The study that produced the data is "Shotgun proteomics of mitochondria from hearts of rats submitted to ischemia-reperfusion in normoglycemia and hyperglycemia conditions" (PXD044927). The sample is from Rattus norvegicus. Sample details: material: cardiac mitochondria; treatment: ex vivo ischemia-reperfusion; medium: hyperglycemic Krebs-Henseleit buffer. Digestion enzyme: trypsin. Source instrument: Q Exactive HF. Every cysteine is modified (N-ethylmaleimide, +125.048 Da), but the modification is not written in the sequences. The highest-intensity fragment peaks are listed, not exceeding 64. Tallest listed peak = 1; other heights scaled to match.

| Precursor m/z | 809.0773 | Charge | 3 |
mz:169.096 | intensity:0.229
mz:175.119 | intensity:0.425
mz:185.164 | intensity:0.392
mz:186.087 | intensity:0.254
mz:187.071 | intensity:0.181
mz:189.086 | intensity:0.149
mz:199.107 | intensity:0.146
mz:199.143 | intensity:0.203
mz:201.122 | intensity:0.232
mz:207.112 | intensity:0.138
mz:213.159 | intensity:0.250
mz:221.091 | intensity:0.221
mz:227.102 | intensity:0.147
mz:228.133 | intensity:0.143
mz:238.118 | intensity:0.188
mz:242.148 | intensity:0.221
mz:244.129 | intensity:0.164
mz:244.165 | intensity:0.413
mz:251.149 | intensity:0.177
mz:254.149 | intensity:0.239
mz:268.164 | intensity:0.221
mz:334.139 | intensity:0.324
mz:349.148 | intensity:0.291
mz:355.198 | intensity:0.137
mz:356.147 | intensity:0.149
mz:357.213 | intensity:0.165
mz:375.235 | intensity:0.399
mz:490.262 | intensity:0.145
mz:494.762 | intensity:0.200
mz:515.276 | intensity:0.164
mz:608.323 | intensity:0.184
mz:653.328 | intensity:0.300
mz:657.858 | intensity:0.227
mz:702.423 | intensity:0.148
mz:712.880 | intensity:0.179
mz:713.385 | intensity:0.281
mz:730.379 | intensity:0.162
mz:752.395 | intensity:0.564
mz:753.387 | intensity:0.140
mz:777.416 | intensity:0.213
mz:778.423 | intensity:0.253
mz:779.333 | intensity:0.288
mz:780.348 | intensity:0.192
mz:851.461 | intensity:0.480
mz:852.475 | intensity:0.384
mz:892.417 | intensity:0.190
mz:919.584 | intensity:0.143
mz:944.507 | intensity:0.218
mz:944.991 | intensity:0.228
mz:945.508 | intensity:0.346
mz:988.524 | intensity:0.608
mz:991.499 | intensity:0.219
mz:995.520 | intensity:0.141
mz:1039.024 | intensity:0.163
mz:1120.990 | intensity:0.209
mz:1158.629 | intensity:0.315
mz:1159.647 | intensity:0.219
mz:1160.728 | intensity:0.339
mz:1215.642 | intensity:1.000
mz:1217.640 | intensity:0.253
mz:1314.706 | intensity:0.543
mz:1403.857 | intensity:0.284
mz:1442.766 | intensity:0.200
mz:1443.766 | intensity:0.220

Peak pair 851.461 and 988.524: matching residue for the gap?
Gap 137.063: histidine (H), residue mass 137.059.

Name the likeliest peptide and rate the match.
#1 YGQSTGEFLQVGGIHVVYDISR (99%)

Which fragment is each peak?
175.119 is y1; 186.087 is int. GQ; 187.071 is int. GE; 189.086 is int. ST; 199.143 is int. VV; 201.122 is int. IS; 221.091 is b2; 228.133 is int. QV; 242.148 is int. LQ; 251.149 is int. IH; 334.139 is int. GEF; 349.148 is b3; 375.235 is y3; 490.262 is y4; 494.762 is y8^2; 608.323 is y11^2; 653.328 is y5; 657.858 is y12^2; 712.880 is y13-H2O^2; 713.385 is y13-NH3^2; 752.395 is y6; 778.423 is y14^2; 851.461 is y7; 944.991 is y17^2; 988.524 is y8; 995.520 is y18^2; 1039.024 is y19^2; 1158.629 is y10; 1215.642 is y11; 1314.706 is y12; 1442.766 is y13; 1443.766 is y13 M+1

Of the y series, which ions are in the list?
y1, y3, y4, y5, y6, y7, y8, y10, y11, y12, y13, y14, y17, y18 and y19.

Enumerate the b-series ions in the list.
b2 and b3.